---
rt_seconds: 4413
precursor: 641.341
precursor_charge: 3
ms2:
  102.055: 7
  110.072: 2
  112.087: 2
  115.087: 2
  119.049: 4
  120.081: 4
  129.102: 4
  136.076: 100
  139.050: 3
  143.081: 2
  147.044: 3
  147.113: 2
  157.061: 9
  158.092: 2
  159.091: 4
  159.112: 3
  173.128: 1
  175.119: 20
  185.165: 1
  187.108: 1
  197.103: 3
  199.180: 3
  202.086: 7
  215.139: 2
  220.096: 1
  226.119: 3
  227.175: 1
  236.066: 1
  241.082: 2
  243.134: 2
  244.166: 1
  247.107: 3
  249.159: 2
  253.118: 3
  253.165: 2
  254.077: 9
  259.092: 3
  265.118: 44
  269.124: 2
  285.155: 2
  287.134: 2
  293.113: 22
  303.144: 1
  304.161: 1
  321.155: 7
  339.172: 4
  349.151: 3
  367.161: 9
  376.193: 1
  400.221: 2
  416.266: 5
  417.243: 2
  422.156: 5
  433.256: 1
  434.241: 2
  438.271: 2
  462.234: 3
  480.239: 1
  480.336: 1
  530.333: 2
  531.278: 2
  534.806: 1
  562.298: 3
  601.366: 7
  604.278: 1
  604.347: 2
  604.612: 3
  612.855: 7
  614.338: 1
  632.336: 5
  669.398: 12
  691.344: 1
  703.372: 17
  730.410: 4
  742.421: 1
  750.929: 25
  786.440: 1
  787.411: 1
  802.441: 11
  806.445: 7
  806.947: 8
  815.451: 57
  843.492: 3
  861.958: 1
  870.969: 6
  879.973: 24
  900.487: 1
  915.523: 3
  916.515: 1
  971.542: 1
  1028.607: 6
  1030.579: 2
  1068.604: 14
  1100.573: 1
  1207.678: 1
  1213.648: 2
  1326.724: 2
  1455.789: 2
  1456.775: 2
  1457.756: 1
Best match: YEEYIRPQLEALLER, confident, 99%
Mods: none; Theoretical neutral mass: 1920.9945 Da; Bond coverage: 14 of 14; Protein: Something about silencing protein 10 (Sas10, Q9I7W5); Position in protein: 275-289; Species: Drosophila melanogaster; Neutral mass: 1921.001 Da; Order taken from the database: none
Fragment annotation:
102.055: Imm-E
112.087: Imm-R-NH3
136.076: Imm-Y
158.092: y1-NH3
175.119: y1
199.180: internal LL-CO
215.139: internal LE-CO
226.119: internal PQ
227.175: internal LL
241.082: internal EE-H2O
243.134: internal LE
259.092: internal EE
265.118: a2
287.134: y2-NH3
293.113: b2
304.161: y2
400.221: y3-NH3
417.243: y3
422.156: b3
433.256: internal YIR
530.333: y4
534.806: y9++
562.298: internal EYIR
601.366: y5
604.347: y10-NH3++
612.855: y10++
669.398: y11++
730.410: y6
742.421: y12-NH3++
750.929: y12++
806.445: y13-H2O++
806.947: y13-H2O++ M+1
815.451: y13++
843.492: y7
870.969: y14-H2O++
879.973: y14++
971.542: y8
1068.604: y9
1207.678: y10-NH3

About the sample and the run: The sample was taken from Drosophila melanogaster. Digestion: trypsin. Fragment spectra were generated by HCD and measured on Q Exactive.